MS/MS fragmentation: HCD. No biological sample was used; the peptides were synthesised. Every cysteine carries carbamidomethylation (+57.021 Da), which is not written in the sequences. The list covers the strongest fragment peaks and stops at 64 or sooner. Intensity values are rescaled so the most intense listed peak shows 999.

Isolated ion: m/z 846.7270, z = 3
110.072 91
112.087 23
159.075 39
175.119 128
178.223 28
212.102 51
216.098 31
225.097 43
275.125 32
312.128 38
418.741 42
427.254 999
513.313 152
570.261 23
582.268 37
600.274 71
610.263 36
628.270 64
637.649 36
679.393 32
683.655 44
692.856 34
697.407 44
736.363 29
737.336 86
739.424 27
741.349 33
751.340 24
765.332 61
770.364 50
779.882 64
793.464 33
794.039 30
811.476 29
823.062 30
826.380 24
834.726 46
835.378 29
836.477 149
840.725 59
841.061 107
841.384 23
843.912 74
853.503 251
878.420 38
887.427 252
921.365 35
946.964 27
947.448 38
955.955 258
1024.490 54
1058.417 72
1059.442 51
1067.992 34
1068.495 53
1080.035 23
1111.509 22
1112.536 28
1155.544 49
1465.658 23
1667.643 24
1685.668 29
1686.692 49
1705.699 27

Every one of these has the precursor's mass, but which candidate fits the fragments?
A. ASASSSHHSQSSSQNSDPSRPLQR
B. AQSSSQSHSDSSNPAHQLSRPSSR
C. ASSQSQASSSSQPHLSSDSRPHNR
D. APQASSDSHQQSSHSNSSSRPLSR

ASASSSHHSQSSSQNSDPSRPLQR, choice A. Matched b and y ions: 17 for A, 1 for B, 2 for C and 1 for D.

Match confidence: 99%
Fragment matches: 175.119 is y1; 513.313 is y4; 853.503 is y7; 427.254 is y7(2+); 692.856 is y12(2+); 736.363 is y13(2+); 779.882 is y14(2+); 843.912 is y15(2+); 887.427 is y16(2+); 955.955 is y17(2+); 1024.490 is y18(2+); 1067.992 is y19(2+); 1111.509 is y20(2+); 794.039 is y22(3+); 159.075 is b2; 628.270 is b7; 765.332 is b8; 1685.668 is b17; 739.424 is y6-NH3; 836.477 is y7-NH3; 418.741 is y7-NH3(2+); 878.420 is y16-H2O(2+); 946.964 is y17-H2O(2+); 947.448 is y17-NH3(2+); 212.102 is b3-H2O; 610.263 is b7-H2O; 1667.643 is b17-H2O; 600.274 is a7; 737.336 is a8; 840.725 is precursor-H2O(3+); 841.061 is precursor-NH3(3+); 216.098 is internal SQ; 225.097 is internal SH; 275.125 is internal HH; 312.128 is internal SSH; 679.393 is internal PSRPLQ; 110.072 is Imm-H; 112.087 is Imm-R-NH3; 1068.495 is y19(2+) M+1